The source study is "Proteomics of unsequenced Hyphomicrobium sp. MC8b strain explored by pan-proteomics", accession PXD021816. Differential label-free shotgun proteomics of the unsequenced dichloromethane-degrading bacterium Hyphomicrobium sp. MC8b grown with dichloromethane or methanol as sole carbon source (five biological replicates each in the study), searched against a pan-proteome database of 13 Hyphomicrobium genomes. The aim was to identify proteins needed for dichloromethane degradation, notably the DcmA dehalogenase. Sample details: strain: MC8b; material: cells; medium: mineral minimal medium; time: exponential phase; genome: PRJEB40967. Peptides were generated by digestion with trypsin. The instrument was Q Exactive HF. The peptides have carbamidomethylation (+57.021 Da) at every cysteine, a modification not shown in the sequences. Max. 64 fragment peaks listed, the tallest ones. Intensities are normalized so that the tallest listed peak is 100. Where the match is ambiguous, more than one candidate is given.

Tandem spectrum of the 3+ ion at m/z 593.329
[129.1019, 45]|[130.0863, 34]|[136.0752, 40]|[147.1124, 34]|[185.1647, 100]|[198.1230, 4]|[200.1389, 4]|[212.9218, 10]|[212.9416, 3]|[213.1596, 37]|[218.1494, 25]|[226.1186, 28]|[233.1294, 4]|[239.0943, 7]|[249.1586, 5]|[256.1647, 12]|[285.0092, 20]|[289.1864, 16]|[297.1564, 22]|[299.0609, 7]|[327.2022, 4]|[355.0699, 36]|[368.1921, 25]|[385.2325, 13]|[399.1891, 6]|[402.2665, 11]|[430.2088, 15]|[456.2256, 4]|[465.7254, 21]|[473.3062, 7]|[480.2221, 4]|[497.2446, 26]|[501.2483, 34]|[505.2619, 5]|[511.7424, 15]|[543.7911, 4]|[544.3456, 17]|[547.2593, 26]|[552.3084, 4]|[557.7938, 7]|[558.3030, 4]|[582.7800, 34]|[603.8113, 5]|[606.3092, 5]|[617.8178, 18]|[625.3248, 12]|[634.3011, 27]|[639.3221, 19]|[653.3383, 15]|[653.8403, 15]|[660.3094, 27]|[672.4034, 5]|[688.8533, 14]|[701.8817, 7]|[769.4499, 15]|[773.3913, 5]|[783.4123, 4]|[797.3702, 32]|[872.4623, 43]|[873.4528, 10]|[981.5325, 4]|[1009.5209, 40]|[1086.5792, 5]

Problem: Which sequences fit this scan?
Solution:
1. VIYPGRADHPQAALAAK: 99%

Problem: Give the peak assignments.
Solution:
y(1)-18: 129.1019
y(1)-17: 130.0863
imm(Y): 136.0752
y(1): 147.1124
a(2): 185.1647
int(PQ-28): 198.1230
y(2)-18: 200.1389
b(2): 213.1596
y(2): 218.1494
int(PQ): 226.1186
int(AAL): 256.1647
y(3): 289.1864
int(PQA): 297.1564
int(AALA): 327.2022
int(PQAA): 368.1921
y(8)(2+): 385.2325
y(4): 402.2665
y(5): 473.3062
int(PGRAD): 497.2446
b(9)(2+): 505.2619
y(6): 544.3456
b(11)(2+): 617.8178
int(PGRADH): 634.3011
b(12)(2+): 653.3383
b(12)(2+) isotope: 653.8403
y(7): 672.4034
b(13)(2+): 688.8533
y(14)(2+): 701.8817
y(8): 769.4499
y(15)(2+): 783.4123
b(8): 872.4623
b(9): 1009.5209